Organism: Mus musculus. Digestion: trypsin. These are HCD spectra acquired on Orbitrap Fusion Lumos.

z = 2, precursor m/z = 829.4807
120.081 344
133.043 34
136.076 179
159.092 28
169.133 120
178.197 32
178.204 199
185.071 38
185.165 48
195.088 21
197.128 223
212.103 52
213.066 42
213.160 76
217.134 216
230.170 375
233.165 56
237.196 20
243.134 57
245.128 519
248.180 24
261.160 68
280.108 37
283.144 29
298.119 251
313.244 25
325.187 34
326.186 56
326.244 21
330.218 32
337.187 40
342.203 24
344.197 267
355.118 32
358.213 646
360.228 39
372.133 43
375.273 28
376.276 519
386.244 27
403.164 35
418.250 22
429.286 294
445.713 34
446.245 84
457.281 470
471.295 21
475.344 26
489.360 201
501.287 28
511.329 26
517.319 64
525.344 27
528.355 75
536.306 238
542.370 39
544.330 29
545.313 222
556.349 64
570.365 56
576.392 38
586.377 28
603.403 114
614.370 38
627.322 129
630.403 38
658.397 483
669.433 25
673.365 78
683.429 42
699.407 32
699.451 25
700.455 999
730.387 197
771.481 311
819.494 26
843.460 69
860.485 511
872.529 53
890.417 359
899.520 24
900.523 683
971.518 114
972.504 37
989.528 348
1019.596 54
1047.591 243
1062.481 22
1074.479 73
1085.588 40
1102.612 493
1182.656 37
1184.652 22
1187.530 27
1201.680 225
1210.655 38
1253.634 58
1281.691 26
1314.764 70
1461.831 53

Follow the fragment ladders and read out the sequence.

For the precursor at m/z 829.4807 in charge state 2+, the neutral mass is 1656.947 Da.

y series, read from the C-terminus, beginning at water plus a proton (19.018):
y1 376.276: +357.258 = K(+229.16)
y2 489.360: +113.084 = L/I
y3 603.403: +114.043 = N
y4 700.455: +97.052 = P
y5 860.485: +160.030 = C(+57.02)
y6 989.528: +129.043 = E
y7 1102.612: +113.084 = L/I
y8 1201.680: +99.068 = V
y9 1314.764: +113.084 = L/I
y10 1461.831: +147.067 = F
Going from the last y ion to the whole peptide (MH+): 196.12 = possibly P + V (order not shown)

b ladder from the N-terminus, baseline proton = 1.007:
b2 197.128: +196.121 = possibly P + V (order not shown)
b3 344.197: +147.069 = F
b4 457.281: +113.084 = L/I
b5 556.349: +99.068 = V
b6 669.433: +113.084 = L/I

That gives (196.121 Da)FLVLEC(+57.02)PNLK(+229.16); these steps do not settle the rest. L is written for L/I.

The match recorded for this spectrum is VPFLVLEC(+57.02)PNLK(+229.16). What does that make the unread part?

VP accounts for the 196.121 gap (calc. 196.121).
Whole peptide: calculated 1656.948 Da, measured 1656.947.

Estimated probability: 0.99
Peak identities:
120.08  imm(F)
133.04  imm(C(cam))
169.13  a2
185.17  int. LV-CO
197.13  b2
212.10  int. PN
213.16  int. LV
217.13  int. PF-CO
230.17  whole tag
233.17  int. FL-CO
243.13  int. LE
245.13  int. PF
261.16  int. FL
325.19  int. PNL
326.19  b3-H2O
326.24  int. LVL
342.20  int. VLE
344.20  b3
358.21  int. PFL
360.23  int. FLV
372.13  int. C(+57.02)PN
376.28  y1
403.16  int. LEC(+57.02)
429.29  a4
457.28  b4
489.36  y2
528.36  a5
556.35  b5
570.37  int. PFLVL
586.38  y3-NH3
603.40  y3
669.43  b6
683.43  y4-NH3
699.41  int. PFLVLE
700.46  y4
843.46  y5-NH3
860.49  y5
971.52  y6-H2O
972.50  y6-NH3
989.53  y6
1085.59  y7-NH3
1102.61  y7
1184.65  y8-NH3
1201.68  y8
1314.76  y9
1461.83  y10